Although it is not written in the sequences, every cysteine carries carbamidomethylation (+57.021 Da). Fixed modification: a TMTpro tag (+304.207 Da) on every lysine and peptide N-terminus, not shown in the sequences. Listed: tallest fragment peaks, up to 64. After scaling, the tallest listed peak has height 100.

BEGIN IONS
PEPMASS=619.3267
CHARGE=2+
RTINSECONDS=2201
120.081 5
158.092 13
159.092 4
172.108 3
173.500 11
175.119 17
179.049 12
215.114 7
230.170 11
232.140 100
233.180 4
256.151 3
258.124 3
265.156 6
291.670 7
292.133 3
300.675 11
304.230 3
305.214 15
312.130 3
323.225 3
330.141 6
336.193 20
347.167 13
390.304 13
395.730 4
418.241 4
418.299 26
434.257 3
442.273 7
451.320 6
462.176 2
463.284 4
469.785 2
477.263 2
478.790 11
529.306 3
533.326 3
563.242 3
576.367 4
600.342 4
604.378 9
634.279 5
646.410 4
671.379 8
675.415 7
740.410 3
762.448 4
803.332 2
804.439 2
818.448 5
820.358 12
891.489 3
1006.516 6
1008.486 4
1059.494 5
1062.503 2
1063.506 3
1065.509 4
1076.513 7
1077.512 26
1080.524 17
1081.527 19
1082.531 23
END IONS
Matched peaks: y(1)-NH3 (158.092); immonium W (159.092); y(1) (175.119); y(2)-NH3 (215.114); y(2) (232.140); int. WA (258.124); intact tag (305.214); y(3)-NH3 (330.141); y(3) (347.167); a(1) (390.304); b(1) (418.299); y(5) (563.242); b(2) (604.378); y(6) (634.279); b(3) (675.415); b(4) (762.448); y(7)-NH3 (803.332); y(7) (820.358); b(5) (891.489); b(6) (1006.516)
Interpretation: IWASEDGR [very likely, 85%]; IWATDDGR [long shot, 15%]
Calculated mass: 1236.6423 Da; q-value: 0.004

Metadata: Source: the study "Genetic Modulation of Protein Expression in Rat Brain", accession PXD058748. The sample was sourced from Rattus norvegicus. Sample conditions: material: whole brain. The protein sample was treated with trypsin for digestion. The peptide ions were fragmented by HCD; the mass spectrometer was Orbitrap Fusion.